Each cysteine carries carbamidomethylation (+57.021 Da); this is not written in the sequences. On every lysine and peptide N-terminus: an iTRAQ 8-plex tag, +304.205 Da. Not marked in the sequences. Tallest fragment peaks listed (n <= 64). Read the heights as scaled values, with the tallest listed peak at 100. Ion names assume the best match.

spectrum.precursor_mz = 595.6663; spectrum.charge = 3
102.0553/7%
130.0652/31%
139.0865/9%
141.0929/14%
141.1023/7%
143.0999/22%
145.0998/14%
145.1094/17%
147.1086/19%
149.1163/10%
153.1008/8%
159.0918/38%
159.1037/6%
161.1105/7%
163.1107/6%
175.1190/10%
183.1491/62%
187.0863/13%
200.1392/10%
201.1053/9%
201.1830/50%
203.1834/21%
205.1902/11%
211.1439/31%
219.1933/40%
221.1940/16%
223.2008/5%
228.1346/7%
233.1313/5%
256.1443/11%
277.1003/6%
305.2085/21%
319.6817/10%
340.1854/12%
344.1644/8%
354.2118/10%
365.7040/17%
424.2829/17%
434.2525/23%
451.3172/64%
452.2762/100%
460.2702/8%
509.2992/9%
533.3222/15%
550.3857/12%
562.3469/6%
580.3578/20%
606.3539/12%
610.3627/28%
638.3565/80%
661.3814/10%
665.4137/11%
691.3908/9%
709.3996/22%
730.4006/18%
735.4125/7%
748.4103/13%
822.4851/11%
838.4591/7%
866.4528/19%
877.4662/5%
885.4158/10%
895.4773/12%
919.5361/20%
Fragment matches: 451.32 y1+ | 580.36 y2+ | 709.40 y3+ | 822.49 y4+ | 919.54 y5+ | 460.27 y5++ | 452.28 b1+ | 638.36 b2+ | 735.41 b3+ | 866.45 b4+ | 562.35 y2-H2O+ | 691.39 y3-H2O+ | 424.28 a1+ | 610.36 a2+ | 838.46 a4+ | 340.19 internal PLE | 102.06 imm. E | 159.09 imm. W | 305.21 tag ion
Peptide call: FWPMPLEEK (secure, 99%)
Modified residues: only the fixed ones
Monoisotopic mass: 1783.9792 Da
Precursor mass error: -1.2 ppm
Backbone bonds with an ion: 8 of 8
Protein's organism: Microcystis aeruginosa

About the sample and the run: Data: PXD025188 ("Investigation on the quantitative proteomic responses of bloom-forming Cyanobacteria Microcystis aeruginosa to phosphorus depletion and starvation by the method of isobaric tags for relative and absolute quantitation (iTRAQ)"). The biological source of the sample is Microcystis aeruginosa. Conditions of this sample: strain: FACHB-905; material: cells; medium: BG-11 with varied phosphorus; time: 7 days; mixed conditions: phosphorus 5.4 mg/L (2 replicates), 0.054 mg/L (3 replicates), 0 mg/L (3 replicates); fraction: SCX fraction 5. The digesting enzyme was trypsin. Acquired on Q Exactive HF with HCD.